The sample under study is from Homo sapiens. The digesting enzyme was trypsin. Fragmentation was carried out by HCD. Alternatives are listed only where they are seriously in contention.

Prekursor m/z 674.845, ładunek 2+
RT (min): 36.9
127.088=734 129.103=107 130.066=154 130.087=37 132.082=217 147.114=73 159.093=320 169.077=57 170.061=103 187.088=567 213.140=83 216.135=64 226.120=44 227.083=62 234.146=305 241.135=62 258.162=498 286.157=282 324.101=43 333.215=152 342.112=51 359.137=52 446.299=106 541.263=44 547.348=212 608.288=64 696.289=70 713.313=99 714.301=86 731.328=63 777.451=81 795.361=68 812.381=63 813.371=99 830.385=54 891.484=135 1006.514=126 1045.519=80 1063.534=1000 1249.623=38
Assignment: VWGN(deam)NTETLVSK [98%]
PTMs: deamidation on N4; Monoisotopic mass: 1347.6670 Da; Cleavages seen: 9 of 11; Source protein: Izumo sperm-egg fusion protein 1 (IZUMO1, Q8IYV9); Measured neutral mass: 1347.675 Da
Annotated peaks:
127.088=734(?) 129.103=107(y1-H2O) 130.066=154(?) 130.087=37(y1-NH3) 132.082=217(?) 147.114=73(y1) 159.093=320(imm. W) 169.077=57(?) 170.061=103(?) 187.088=567(?) 213.140=83(?) 216.135=64(y2-H2O) 226.120=44(?) 227.083=62(?) 234.146=305(y2) 241.135=62(?) 258.162=498(a2) 286.157=282(b2) 324.101=43(?) 333.215=152(y3) 342.112=51(?) 359.137=52(internal WGN(deam)) 446.299=106(y4) 541.263=44(?) 547.348=212(y5) 608.288=64(?) 696.289=70(?) 713.313=99(?) 714.301=86(?) 731.328=63(?) 777.451=81(?) 795.361=68(?) 812.381=63(?) 813.371=99(?) 830.385=54(?) 891.484=135(y8) 1006.514=126(y9) 1045.519=80(y10-H2O) 1063.534=1000(y10) 1249.623=38(y11)